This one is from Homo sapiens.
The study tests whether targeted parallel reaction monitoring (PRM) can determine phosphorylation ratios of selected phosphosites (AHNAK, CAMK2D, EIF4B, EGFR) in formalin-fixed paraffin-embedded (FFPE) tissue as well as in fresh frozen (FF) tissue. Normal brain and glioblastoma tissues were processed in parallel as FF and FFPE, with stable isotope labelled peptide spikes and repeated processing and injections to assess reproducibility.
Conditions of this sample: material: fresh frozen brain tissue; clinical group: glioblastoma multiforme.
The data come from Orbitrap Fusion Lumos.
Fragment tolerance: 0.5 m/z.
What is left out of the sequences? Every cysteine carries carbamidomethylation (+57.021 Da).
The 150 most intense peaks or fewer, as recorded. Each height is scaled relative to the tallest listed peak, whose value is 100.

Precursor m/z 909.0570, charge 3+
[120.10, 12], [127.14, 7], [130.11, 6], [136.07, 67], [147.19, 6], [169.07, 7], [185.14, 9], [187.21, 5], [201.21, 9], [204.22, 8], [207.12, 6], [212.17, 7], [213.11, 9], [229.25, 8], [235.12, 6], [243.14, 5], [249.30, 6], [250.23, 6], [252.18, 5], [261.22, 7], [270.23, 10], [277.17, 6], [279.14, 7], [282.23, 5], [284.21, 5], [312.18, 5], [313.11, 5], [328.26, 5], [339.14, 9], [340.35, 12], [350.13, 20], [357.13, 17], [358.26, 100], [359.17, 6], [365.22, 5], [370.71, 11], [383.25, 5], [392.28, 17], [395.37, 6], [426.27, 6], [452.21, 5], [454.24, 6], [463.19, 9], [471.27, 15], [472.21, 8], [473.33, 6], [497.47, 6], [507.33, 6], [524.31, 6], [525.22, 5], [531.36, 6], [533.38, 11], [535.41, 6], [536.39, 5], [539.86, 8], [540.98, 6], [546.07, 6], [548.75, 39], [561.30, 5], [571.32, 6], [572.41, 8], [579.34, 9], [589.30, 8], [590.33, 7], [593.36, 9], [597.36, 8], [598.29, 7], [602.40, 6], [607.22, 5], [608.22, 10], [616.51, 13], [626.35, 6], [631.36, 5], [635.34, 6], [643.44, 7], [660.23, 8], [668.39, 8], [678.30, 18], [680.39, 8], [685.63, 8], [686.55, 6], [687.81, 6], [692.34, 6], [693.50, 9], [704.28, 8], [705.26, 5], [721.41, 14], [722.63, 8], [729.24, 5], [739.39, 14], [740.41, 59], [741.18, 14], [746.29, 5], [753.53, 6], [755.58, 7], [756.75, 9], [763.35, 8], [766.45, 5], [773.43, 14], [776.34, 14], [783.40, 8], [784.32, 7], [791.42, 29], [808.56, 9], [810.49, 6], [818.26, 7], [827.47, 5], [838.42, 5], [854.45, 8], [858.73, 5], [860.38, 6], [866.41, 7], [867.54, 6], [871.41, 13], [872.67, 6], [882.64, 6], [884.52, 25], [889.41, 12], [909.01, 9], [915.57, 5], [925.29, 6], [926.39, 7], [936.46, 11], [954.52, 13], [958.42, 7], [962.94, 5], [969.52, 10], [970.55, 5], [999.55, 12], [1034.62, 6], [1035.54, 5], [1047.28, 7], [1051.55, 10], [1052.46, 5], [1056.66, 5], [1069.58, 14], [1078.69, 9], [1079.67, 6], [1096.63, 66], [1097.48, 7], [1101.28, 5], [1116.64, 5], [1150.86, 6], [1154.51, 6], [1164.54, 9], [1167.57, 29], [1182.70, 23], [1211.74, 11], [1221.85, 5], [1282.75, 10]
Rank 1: DS(ph)YSGDALYDLYADPDGSPATLPGGK
Chance of being right: 0.55
Next best: DSYS(ph)GDALYDLYADPDGSPATLPGGK, 0.40
From protein: APC membrane recruitment protein 2 (AMER2, Q8N7J2)
Position in protein: 548-573
Precursor neutral mass: 2724.149 Da
Labelled peaks, assuming the first:
imm. Y: 136.07
y1: 147.19
b2-H3PO4: 185.14
y2: 204.22
y3: 261.22
y4-H2O: 340.35
y4: 358.26
y4 13C: 359.17
y5: 471.27
y12++: 548.75
y6: 572.41
b6-H3PO4: 607.22
y7: 643.44
b7-H3PO4: 678.30
y8: 740.41
b7: 776.34
b8-H3PO4: 791.42
y9: 827.47
b8-H2O: 871.41
y10: 884.52
b8: 889.41
b9-H3PO4: 954.52
y11: 999.55
b10-H3PO4: 1069.58
y12: 1096.63
y12 13C: 1097.48
b10: 1167.57
y13: 1211.74
y14: 1282.75